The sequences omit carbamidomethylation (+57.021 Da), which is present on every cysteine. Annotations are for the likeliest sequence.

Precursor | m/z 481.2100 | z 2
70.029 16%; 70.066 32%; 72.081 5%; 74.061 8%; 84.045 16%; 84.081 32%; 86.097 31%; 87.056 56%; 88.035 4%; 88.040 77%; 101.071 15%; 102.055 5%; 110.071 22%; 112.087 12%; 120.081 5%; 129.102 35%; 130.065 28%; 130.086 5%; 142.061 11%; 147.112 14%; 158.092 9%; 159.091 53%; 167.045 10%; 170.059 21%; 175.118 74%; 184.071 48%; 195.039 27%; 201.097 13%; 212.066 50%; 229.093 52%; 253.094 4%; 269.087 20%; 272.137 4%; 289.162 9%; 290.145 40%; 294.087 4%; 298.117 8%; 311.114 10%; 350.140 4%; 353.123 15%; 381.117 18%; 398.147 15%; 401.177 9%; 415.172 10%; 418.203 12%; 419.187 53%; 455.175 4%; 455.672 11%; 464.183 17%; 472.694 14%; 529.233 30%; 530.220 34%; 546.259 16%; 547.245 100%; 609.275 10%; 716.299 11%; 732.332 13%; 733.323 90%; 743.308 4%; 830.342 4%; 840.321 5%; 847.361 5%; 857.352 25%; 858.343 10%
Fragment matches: [(84.045, "E-H2O immonium"), (87.056, "a1"), (101.071, "Q immonium"), (102.055, "E immonium"), (112.087, "R-NH3 immonium"), (158.092, "y1-NH3"), (159.091, "W immonium"), (175.118, "y1"), (201.097, "a2"), (212.066, "b2-NH3"), (229.093, "b2"), (272.137, "y2-H2O"), (290.145, "y2"), (398.147, "b3-NH3"), (401.177, "y3-H2O"), (415.172, "b3"), (419.187, "y3"), (472.694, "prec-NH3++"), (529.233, "y4-H2O"), (530.220, "y4-NH3"), (547.245, "y4"), (716.299, "y5-NH3"), (733.323, "y5"), (830.342, "y6-NH3"), (847.361, "y6")]
Suggested sequence: NNWQEN[+0.9840]R (prob. 95%)
Modified residues: deamidation on N6
Chemical formula: C39H56N14O15
Calculated monoisotopic mass: 960.4050 Da
Error: +0.5 ppm
Measured neutral mass: 960.405 Da
Order not shown by the fragments: none

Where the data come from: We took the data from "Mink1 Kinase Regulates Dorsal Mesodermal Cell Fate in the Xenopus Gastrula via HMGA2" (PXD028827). Derived from Xenopus tropicalis. Sample conditions: material: whole embryo lysate, soluble fraction; genotype: mink1 crispant; treatment: Cas9 with mink1 sgRNA injection; time: stage 11.5. MS used: LTQ Orbitrap Elite.